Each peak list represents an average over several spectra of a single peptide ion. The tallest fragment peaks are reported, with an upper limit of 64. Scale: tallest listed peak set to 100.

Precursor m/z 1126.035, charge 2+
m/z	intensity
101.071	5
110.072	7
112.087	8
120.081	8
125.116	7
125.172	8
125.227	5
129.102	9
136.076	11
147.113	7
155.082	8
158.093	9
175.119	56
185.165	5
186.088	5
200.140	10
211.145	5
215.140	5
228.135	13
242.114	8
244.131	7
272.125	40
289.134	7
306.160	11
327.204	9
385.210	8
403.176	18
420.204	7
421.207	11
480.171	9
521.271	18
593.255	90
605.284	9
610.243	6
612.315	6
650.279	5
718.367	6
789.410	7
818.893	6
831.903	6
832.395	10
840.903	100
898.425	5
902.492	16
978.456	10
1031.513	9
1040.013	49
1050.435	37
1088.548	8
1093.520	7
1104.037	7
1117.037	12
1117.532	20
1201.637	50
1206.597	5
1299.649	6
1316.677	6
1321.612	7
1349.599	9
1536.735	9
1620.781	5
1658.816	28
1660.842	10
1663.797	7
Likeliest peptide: GDVLADGPSTDLGELALGQNMR with a sodium ion in place of a proton (+21.982 Da); the site is not settled
Probability correct: 99%
Protein match: DNA-directed RNA polymerase subunit beta (rpoB, P0A8V2)
Protein's organism: Escherichia coli
Annotated peaks:
101.071	5	immonium Q
110.072	7	?
112.087	8	immonium R-NH3
120.081	8	?
125.116	7	?
125.172	8	?
125.227	5	?
129.102	9	?
136.076	11	?
147.113	7	?
155.082	8	internal GP
158.093	9	y1-NH3
175.119	56	y1
185.165	5	?
186.088	5	internal GQ
200.140	10	?
211.145	5	?
215.140	5	?
228.135	13	?
242.114	8	internal GPS
244.131	7	a3
272.125	40	b3
289.134	7	y2-NH3
306.160	11	y2
327.204	9	?
385.210	8	b4
403.176	18	y3-NH3
420.204	7	y3
421.207	11	internal VLAD(+21.98)
480.171	9	?
521.271	18	?
593.255	90	b6
605.284	9	y5
610.243	6	?
612.315	6	?
650.279	5	b7
718.367	6	y6
789.410	7	y7
818.893	6	?
831.903	6	?
832.395	10	?
840.903	100	?
898.425	5	y17++
902.492	16	y8
978.456	10	?
1031.513	9	?
1040.013	49	y20++
1050.435	37	b11
1088.548	8	y10
1093.520	7	?
1104.037	7	?
1117.037	12	precursor-H2O++
1117.532	20	precursor-NH3++
1201.637	50	y11
1206.597	5	?
1299.649	6	y12-NH3
1316.677	6	y12
1321.612	7	?
1349.599	9	b14
1536.735	9	?
1620.781	5	?
1658.816	28	y16
1660.842	10	?
1663.797	7	?

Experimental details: Sampled organism(s): Escherichia coli. The spectra were recorded with HCD fragmentation.